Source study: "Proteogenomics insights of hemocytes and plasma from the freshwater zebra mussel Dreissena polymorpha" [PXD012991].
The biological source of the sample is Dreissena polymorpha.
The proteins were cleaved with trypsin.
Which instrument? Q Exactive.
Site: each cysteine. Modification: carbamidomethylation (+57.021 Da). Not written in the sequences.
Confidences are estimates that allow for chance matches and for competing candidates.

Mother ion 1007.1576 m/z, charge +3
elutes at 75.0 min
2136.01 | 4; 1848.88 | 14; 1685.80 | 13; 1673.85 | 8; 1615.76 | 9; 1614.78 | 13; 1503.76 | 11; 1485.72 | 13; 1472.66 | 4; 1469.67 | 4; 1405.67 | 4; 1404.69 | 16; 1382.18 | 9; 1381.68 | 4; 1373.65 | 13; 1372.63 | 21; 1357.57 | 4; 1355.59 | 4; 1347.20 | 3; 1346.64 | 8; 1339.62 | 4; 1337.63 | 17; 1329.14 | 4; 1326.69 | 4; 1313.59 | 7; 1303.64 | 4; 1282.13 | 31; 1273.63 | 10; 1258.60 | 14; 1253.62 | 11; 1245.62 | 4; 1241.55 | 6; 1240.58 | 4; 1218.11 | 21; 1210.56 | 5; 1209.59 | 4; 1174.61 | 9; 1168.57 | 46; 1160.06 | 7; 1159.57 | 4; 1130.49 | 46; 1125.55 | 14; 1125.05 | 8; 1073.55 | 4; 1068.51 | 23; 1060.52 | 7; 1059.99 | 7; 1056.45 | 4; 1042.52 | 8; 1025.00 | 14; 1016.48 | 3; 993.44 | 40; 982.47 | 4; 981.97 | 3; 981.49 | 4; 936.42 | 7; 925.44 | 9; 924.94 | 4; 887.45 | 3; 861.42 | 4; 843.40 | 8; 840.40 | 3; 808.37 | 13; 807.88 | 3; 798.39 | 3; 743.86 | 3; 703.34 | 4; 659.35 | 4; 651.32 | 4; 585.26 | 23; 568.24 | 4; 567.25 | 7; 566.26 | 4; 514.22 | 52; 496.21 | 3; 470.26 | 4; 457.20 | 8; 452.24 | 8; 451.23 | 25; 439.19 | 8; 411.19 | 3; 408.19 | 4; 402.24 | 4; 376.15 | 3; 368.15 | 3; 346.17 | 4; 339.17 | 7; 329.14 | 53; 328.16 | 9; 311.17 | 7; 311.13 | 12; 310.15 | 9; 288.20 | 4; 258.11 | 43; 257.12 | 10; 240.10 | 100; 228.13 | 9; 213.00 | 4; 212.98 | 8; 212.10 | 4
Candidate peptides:
1. [Acetyl]-SQAQGAVSLSSLYAELNKHGQNQDFER, almost certain
Monoisotopic mass: 3018.4431 Da
Cleavages seen: 22 of 26
Protein's organism: Dreissena polymorpha
Measured neutral mass: 3018.451 Da
Labelled peaks:
* 228.13 = int LN
* 240.10 = b2-H2O
* 257.12 = int AQG
* 258.11 = b2
* 311.13 = b3-H2O
* 328.16 = int QAQ
* 329.14 = b3
* 439.19 = b4-H2O
* 451.23 = y3
* 457.20 = b4
* 496.21 = b5-H2O
* 514.22 = b5
* 566.26 = y4
* 567.25 = b6-H2O
* 568.24 = b6-NH3
* 585.26 = b6
* 807.88 = y13^2+
* 808.37 = y6
* 843.40 = y14^2+
* 924.94 = y15^2+
* 936.42 = y7
* 981.49 = y16^2+
* 993.44 = y8
* 1016.48 = y17-NH3^2+
* 1025.00 = y17^2+
* 1042.52 = b20^2+
* 1059.99 = y18-NH3^2+
* 1068.51 = y18^2+
* 1125.05 = y19^2+
* 1125.55 = y19^2+ M+1
* 1130.49 = y9
* 1159.57 = y20-H2O^2+
* 1160.06 = y20-NH3^2+
* 1168.57 = y20^2+
* 1209.59 = y21-NH3^2+
* 1218.11 = y21^2+
* 1240.58 = y10-H2O
* 1241.55 = y10-NH3
* 1253.62 = y22^2+
* 1258.60 = y10
* 1273.63 = y23-NH3^2+
* 1282.13 = y23^2+
* 1337.63 = y24-NH3^2+
* 1355.59 = y11-NH3
* 1372.63 = y11
* 1381.68 = y25^2+
* 1382.18 = y25^2+ M+1
* 1485.72 = y12
* 1614.78 = y13
* 1685.80 = y14
* 1848.88 = y15
* 2136.01 = y18